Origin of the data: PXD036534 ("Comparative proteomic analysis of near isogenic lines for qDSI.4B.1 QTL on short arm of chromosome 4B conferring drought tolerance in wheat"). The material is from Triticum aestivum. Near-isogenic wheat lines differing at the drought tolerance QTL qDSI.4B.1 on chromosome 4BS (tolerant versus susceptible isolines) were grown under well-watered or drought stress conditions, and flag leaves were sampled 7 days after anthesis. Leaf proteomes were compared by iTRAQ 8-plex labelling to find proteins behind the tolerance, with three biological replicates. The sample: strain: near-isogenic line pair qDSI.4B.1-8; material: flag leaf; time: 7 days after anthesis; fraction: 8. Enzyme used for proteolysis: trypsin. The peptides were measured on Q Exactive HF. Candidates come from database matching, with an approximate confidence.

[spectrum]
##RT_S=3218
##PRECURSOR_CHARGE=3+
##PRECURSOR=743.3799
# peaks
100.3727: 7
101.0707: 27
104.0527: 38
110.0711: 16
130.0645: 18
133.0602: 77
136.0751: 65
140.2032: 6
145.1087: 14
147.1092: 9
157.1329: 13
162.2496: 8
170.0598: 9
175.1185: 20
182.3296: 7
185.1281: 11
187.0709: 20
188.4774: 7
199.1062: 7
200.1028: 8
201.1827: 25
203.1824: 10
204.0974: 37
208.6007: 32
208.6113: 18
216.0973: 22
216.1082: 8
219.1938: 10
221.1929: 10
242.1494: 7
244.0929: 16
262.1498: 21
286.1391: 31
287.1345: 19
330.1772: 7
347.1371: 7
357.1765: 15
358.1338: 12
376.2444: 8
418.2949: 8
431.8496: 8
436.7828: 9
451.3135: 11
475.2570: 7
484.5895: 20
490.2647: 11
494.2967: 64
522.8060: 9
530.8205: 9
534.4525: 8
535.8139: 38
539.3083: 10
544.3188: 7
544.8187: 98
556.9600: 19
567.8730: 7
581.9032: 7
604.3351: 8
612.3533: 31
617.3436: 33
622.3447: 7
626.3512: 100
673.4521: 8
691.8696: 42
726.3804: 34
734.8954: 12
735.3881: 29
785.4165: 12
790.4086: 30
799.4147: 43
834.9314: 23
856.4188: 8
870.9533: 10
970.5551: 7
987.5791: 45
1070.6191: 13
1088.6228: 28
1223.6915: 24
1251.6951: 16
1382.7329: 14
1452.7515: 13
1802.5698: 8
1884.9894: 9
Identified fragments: 133.0602 -> y1 +N; 204.0974 -> y2 +A; 436.7828 -> b5 2+; 987.5791 -> b6 +D; 494.2967 -> b6 2+; 1088.6228 -> b7 +T; 544.8187 -> b7 2+; 1251.6951 -> b8 +Y; 626.3512 -> b8 2+; 1382.7329 -> b9 +M; 691.8696 -> b9 2+; 735.3881 -> b10 2+ +S; 799.4147 -> b11 2+ +Q; 834.9314 -> b12 2+ +A; 187.0709 -> y2-NH3; 358.1338 -> y4-H2O; 970.5551 -> b6-NH3; 1070.6191 -> b7-H2O; 535.8139 -> b7-H2O 2+; 617.3436 -> b8-H2O 2+; 1452.7515 -> b10-NH3; 726.3804 -> b10-H2O 2+; 790.4086 -> b11-H2O 2+; 1223.6915 -> a8; 157.1329 -> int LA-CO; 185.1281 -> int LA; 200.1028 -> int QA; 216.0973 -> int SQ; 242.1494 -> int QL; 244.0929 -> int GDA; 286.1391 -> int LGD; 287.1345 -> int SQA; 347.1371 -> int MSQ; 357.1765 -> int ALGD; 101.0707 -> imm(Q); 104.0527 -> imm(M); 136.0751 -> imm(Y)
Interpretation: (itraq8)-RVQLADTYMSQAALGDAN
Conf.: 99%
Monoisotopic mass: 2227.1210 Da | Precursor mass error: -1.4 ppm | Bonds covered: 10 of 17 | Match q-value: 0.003 | Neutral mass: 2227.118 Da | Peptide ends: one end was not made by the enzyme | Order not shown by the fragments: R1-A5, A13-D16